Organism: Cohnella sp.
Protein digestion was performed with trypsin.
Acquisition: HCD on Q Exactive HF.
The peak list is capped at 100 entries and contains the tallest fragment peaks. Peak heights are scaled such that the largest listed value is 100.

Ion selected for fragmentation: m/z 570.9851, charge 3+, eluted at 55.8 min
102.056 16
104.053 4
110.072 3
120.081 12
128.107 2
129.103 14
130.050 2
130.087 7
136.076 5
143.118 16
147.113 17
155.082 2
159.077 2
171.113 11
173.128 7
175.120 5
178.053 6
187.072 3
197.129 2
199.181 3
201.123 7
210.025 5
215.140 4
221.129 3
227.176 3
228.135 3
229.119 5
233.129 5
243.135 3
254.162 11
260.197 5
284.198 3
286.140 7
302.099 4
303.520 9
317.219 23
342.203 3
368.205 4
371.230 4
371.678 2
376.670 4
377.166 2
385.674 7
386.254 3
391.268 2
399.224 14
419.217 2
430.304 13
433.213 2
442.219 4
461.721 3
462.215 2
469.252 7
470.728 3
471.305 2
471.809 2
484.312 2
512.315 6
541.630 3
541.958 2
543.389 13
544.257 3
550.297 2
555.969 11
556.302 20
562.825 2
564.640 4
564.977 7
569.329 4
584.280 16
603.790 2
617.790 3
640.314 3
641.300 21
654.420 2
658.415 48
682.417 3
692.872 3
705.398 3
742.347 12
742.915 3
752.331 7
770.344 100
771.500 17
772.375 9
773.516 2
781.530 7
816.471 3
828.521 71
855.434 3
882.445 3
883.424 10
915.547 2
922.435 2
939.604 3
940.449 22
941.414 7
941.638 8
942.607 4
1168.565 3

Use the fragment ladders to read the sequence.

Since the precursor at m/z 570.9851 has charge 3+, its neutral mass is 1709.933 Da.

y series (read from the C-terminus; start 19.018, water plus a proton):
y1 147.113: +128.095 = K
y2 260.197: +113.084 = L/I
y3 317.219: +57.022 = G
y4 430.304: +113.085 = L/I
y5 543.389: +113.085 = L/I
y6 658.415: +115.026 = D
y7 771.500: +113.085 = L/I
y8 828.521: +57.021 = G
Step from the last y ion to MH+: 882.42 = a gap, left open

b-ion series, N-terminus onward, starting at 1.007 (a proton):
b2 254.162: +253.155 = a gap (could be P + R, in either order)
b3 368.205: +114.043 = N
b4 469.252: +101.047 = T
b5 584.280: +115.028 = D
b6 641.300: +57.020 = G
b7 770.344: +129.044 = E
b8 883.424: +113.080 = L/I
b9 940.449: +57.025 = G
b11 1168.565: +228.116 = a gap (could be D + L/I, or E + V, in either order)

Together the steps give <253.155>NTDGELGLDLLGLK, with each open stretch written as its mass. Mass does not tell L from I, so L stands for either.

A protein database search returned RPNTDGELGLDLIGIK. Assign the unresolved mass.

The gap of 253.155 is RP, calculated 253.154.
The peptide's calculated mass is 1709.931 Da.

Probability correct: 99%
Peak labels:
imm E 102.056
y1-H2O 129.103
y1-NH3 130.087
int LG-CO 143.118
y1 147.113
int GE-CO 159.077
int LG 171.113
int GE 187.072
int LI-CO 199.181
int LD-CO 201.123
int EL-CO 215.140
int LI 227.176
int LD 229.119
int EL 243.135
b2 254.162
y2 260.197
int LGL 284.198
int GLD 286.140
int DGE 302.099
y3 317.219
int LDL 342.203
b3 368.205
b7-H2O²⁺ 376.670
b7-NH3²⁺ 377.166
b7²⁺ 385.674
y7²⁺ 386.254
int LGLD 399.224
y4 430.304
b8-H2O²⁺ 433.213
b8²⁺ 442.219
b9-H2O²⁺ 461.721
b9-NH3²⁺ 462.215
b4 469.252
b9²⁺ 470.728
y9²⁺ 471.305
y9²⁺ iso1 471.809
y5 543.389
precursor-H2O³⁺ 564.977
b5 584.280
b6 641.300
y6 658.415
a7 742.347
b7-H2O 752.331
b7 770.344
y7 771.500
y8 828.521
a8 855.434
b8 883.424
b9-H2O 922.435
b9 940.449
b11 1168.565